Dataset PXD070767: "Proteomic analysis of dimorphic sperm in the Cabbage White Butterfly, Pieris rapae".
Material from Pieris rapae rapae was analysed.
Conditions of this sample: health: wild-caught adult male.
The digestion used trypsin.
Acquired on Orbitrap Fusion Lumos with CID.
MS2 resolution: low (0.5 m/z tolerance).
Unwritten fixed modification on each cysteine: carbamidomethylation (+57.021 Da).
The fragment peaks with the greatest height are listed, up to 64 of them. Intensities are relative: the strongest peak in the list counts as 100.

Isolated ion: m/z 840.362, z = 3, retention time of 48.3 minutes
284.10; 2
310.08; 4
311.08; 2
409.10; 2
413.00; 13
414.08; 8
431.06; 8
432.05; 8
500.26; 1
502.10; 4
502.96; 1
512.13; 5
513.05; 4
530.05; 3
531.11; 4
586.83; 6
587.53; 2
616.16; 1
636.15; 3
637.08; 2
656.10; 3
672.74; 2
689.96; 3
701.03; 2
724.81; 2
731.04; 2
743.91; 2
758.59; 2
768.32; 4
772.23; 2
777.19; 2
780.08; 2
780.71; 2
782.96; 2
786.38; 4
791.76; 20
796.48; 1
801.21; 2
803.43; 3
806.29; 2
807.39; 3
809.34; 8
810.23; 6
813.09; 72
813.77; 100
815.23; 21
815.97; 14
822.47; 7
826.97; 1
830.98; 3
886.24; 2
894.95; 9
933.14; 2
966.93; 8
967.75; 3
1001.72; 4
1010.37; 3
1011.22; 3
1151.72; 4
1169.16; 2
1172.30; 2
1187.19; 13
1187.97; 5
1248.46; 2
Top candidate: NGEDAEEKEAVVEDDSAGSSPNAAAG
Confidence in the match: fairly confident
Modified residues: none
Calculated mass: 2518.0579 Da
Matched intensity: 14%
Bonds covered: 8 of 25
From protein: Uncharacterized protein (A0A220K8J2)
Position in protein: 138-163
Peptide ends: one end was not made by the enzyme
Stretches of unproven order: N1-V11, E13-D15, S16-A17, G18-S19, P21-A23, A25-G26
Peak labels: 284.10 b3-17 | 586.83 b11^2 | 815.97 b15^2 | 894.95 b17^2 | 966.93 b19^2 | 1010.37 b20^2 | 1151.72 b23^2 | 1187.19 b24^2 | 1248.46 y14